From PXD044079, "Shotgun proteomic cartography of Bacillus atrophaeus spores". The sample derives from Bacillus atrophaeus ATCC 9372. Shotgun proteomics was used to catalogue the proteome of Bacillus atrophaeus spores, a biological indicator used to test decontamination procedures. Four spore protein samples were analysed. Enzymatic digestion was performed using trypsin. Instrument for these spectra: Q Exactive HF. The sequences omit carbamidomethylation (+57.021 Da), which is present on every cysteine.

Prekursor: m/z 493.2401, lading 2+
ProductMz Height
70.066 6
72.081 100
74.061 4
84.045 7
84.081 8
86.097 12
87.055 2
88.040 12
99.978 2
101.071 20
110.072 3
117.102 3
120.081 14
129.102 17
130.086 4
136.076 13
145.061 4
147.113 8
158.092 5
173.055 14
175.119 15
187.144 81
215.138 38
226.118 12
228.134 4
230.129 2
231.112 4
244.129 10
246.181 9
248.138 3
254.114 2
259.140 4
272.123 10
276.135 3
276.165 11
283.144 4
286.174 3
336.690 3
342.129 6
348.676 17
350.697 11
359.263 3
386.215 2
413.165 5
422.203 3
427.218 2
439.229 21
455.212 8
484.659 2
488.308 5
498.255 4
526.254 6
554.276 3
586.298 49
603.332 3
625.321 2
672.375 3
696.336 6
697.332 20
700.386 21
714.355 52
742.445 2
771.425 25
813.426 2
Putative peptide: DGVQFYTR 99%
Elemental formula: C44H64N12O14
Precursor error: -0.9 ppm
Explained intensity: 55%
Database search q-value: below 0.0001
Protein match: Malonate-semialdehyde dehydrogenase (iolA, A0ABN3Z6U2)
Location: 468-475
Protein's organism: Bacillus atrophaeus
Neutral mass: 984.466 Da
Matched peaks: imm. V 72.081 | imm. T 74.061 | imm. Q-NH3 84.045 | a1 88.040 | imm. Q 101.071 | imm. F 120.081 | imm. Y 136.076 | a2 145.061 | y1-NH3 158.092 | b2 173.055 | y1 175.119 | int(VQ) 228.134 | a3 244.129 | int(QF-CO) 248.138 | b3-H2O 254.114 | y2-NH3 259.140 | b3 272.123 | int(QF) 276.135 | y2 276.165 | y5-H2O 2+ 348.676 | y3-NH3 422.203 | y3 439.229 | y4 586.298 | y5-NH3 697.332 | y5 714.355 | y6 813.426
Probable second peptide in the scan: TLAPDEIVK/2 at m/z 493.28, with y1 147.113 | b2 215.138 | y2 246.181 | b3 286.174 | y3 359.263 | y4 488.308 | b5 498.255 | y5 603.332 | y6 700.386 | y7 771.425